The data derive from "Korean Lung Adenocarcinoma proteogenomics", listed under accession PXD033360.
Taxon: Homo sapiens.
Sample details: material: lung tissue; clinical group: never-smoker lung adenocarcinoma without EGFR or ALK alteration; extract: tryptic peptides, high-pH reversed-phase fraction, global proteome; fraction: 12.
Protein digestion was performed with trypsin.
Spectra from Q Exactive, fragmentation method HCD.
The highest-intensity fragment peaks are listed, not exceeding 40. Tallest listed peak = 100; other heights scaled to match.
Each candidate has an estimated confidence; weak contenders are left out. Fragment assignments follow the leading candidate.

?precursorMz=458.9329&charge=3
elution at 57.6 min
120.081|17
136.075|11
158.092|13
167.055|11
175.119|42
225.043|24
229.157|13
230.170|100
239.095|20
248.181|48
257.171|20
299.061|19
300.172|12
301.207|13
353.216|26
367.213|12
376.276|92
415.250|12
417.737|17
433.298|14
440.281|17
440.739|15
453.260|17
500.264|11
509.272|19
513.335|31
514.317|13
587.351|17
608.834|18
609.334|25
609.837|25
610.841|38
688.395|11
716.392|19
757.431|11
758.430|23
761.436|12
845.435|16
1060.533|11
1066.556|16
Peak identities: 376.276 = y1; 513.335 = y2; 257.171 = y2++; 301.207 = b1; 229.157 = b2++; 367.213 = b4++; 500.264 = b6++; 440.281 = b2-NH3; 587.351 = b3-NH3; 716.392 = b4-NH3; 845.435 = b5-NH3; 453.260 = precursor-NH3+++; 120.081 = F immonium; 230.170 = intact tag
Matches: {"(+229.16)-ARFEEHK(+229.16)": 0.99}
Precursor error: -3.8 ppm; Backbone bonds with an ion: 5 of 6; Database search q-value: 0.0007; Organism: Homo sapiens; Neutral mass: 1373.777 Da